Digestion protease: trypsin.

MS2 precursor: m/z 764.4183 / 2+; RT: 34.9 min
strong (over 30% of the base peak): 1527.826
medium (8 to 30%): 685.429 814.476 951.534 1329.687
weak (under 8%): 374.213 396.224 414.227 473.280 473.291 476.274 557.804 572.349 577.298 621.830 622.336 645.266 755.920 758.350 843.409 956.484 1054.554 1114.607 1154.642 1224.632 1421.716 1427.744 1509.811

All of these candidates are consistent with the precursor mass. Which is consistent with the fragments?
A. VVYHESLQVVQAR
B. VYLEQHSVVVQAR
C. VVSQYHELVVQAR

It is C, VVSQYHELVVQAR.

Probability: 0.99
Annotation: 374.21 y3 | 396.22 b4-H2O | 414.23 b4 | 473.28 y4 | 476.27 y8 2+ | 557.80 y9 2+ | 572.35 y5 | 577.30 b5 | 621.83 y10 2+ | 622.34 y10 2+ isotope | 685.43 y6 | 814.48 y7 | 843.41 b7 | 951.53 y8 | 956.48 b8 | 1114.61 y9 | 1224.63 y10-H2O | 1329.69 y11 | 1527.83 prec